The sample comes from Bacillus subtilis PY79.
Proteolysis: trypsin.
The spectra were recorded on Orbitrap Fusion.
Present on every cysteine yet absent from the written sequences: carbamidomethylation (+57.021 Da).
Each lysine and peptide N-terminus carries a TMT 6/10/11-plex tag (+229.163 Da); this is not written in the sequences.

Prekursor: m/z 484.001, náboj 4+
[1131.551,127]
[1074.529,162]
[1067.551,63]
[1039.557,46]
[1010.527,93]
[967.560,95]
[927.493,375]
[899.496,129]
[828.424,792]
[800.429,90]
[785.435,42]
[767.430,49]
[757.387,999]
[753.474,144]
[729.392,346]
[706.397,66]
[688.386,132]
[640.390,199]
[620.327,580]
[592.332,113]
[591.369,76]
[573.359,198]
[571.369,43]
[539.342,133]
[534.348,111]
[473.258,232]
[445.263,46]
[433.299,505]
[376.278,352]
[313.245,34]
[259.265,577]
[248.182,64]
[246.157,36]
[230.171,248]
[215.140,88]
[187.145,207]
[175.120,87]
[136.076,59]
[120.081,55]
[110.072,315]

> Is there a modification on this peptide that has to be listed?
Reportable modification: yes; oxidation on M8.

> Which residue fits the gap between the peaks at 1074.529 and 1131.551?
Subtraction gives 57.022, which matches the residue mass of glycine (G) (57.021).

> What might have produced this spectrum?
  GGEFHAVM[+15.9949]GPNGTGK (high, 90%)

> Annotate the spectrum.
110.072	H immonium
120.081	F immonium
230.171	intact tag
376.278	y1
433.299	y2
445.263	a3
473.258	b3
534.348	y3
573.359	y4-H2O
591.369	y4
592.332	a4
620.327	b4
688.386	y5-NH3
729.392	a5
757.387	b5
785.435	y6-NH3
800.429	a6
828.424	b6
899.496	a7
927.493	b7
1010.527	b8-CH4SO
1067.551	b9-CH4SO
1074.529	b8
1131.551	b9